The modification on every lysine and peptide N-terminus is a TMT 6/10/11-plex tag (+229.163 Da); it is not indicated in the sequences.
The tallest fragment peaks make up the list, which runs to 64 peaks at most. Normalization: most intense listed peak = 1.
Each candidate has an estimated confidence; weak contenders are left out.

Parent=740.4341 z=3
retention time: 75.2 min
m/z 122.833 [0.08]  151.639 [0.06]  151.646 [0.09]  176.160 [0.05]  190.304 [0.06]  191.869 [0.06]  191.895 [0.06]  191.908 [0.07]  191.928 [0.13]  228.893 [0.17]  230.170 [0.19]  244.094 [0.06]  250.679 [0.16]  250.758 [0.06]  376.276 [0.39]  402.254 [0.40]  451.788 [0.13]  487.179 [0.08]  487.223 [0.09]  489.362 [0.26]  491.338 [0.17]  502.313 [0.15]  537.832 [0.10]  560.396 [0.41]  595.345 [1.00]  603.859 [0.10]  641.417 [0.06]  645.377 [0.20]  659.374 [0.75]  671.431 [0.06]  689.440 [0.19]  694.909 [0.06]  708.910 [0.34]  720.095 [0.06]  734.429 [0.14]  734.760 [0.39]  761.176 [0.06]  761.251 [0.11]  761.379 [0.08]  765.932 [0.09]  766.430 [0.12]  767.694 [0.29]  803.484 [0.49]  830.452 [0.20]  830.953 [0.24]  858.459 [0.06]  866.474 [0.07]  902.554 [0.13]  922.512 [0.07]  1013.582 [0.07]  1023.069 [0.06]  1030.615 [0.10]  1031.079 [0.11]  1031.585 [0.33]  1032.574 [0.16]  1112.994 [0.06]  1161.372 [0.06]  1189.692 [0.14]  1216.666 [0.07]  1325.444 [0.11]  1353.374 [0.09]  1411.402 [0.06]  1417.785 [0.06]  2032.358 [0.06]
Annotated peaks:
tag ion 230.170
int DQ 244.094
y1+ 376.276
b3++ 402.254
b4++ 451.788
y2+ 489.362
b5++ 502.313
b6++ 537.832
y3+ 560.396
b7++ 595.345
b8++ 659.374
y4-H2O+ 671.431
y4+ 689.440
b9++ 708.910
p-H2O+++ 734.429
p-NH3+++ 734.760
b10++ 765.932
b10++ isotope 766.430
y5+ 803.484
b11++ 830.452
b11++ isotope 830.953
b13++ 922.512
y7-NH3+ 1013.582
y7+ 1030.615
b7+ 1189.692
y9+ 1216.666
Possible sequences:
- TKN[+0.9840]VTADQVNEAIK 98%
Modifications: deamidation on N3
Chemical formula: C88[13C]12H170N21[15N]3O31
Mass error: +1.2 ppm
Backbone bonds with an ion: 11 of 13
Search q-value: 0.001
Species: Lacticaseibacillus rhamnosus
Precursor neutral mass: 2218.280 Da

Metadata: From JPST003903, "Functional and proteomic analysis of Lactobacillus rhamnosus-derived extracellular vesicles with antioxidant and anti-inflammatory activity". Derived from Lacticaseibacillus rhamnosus. Sample details: strain: BS-Pro-8 (KCTC 15876BP); material: bacterial vesicles (extracellular vesicles and cell-derived vesicles, pooled); method: TMT 6-plex, nano-LC C18, Orbitrap Exploris 480; tmt channels: extracellular vesicles and cell-derived vesicles. Protein digestion was performed with trypsin. Precursor fragmentation: HCD.